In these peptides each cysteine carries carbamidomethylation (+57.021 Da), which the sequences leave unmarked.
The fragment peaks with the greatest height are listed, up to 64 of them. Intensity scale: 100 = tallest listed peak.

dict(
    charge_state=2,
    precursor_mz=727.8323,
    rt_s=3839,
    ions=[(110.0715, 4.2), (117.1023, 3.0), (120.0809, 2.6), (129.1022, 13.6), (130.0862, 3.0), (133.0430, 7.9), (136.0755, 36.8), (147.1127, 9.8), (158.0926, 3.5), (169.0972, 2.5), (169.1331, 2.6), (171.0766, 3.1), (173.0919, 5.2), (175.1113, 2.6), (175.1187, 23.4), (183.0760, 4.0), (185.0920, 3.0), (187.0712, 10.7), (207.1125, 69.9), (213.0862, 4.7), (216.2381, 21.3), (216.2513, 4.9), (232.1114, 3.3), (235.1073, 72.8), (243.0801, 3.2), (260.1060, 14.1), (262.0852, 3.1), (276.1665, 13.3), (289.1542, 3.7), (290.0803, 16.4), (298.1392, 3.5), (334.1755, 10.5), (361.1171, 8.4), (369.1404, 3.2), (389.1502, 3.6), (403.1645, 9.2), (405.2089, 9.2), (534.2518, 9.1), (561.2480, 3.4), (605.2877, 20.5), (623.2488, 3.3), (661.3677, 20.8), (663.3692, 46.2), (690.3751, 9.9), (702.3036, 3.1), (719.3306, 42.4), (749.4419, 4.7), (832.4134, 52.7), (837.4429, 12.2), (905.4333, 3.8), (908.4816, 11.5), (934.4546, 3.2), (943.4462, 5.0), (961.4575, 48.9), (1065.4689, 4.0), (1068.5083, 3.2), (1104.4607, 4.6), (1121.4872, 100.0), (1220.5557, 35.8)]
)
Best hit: no confident match
Neutral mass: 1453.650 Da

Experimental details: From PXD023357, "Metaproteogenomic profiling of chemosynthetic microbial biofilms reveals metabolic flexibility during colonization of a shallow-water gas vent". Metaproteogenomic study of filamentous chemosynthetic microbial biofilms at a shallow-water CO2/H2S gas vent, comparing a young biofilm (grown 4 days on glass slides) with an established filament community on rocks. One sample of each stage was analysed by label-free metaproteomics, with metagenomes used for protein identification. Sample conditions: organism: microbial mat metagenome (Epsilon- and Gammaproteobacteria); material: filamentous microbial biofilm; setting: shallow-water marine gas vent, about 3 m depth; extract: total protein, Laemmli buffer and urea, in-gel trypsin digest; method: label-free nanoLC-MS/MS, C18, Q Exactive HF, data-dependent acquisition. Cleaved with trypsin.